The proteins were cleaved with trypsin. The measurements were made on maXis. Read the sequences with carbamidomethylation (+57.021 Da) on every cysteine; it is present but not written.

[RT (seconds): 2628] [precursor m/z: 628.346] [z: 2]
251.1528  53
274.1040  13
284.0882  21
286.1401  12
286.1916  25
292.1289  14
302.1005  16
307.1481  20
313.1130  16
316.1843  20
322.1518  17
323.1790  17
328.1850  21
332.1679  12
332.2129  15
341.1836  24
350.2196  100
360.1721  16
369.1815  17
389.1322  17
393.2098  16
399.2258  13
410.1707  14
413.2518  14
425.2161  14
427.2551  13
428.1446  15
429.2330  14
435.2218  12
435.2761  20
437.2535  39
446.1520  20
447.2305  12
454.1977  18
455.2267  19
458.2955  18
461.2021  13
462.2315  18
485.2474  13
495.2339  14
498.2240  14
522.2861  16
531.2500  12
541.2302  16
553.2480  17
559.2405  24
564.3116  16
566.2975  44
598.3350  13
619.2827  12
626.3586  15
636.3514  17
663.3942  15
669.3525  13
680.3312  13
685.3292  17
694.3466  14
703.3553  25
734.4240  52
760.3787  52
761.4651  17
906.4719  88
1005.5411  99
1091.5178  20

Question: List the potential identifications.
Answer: LHVGDAVEFLR, very high

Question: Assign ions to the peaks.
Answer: 251.1528 = b2, 286.1401 = DAV internal, 332.2129 = b3-H2O, 350.2196 = b3, 435.2761 = y3, 564.3116 = y4, 663.3942 = y5, 734.4240 = y6, 906.4719 = y8, 1005.5411 = y9

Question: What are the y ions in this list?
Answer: y3, y4, y5, y6, y8 and y9.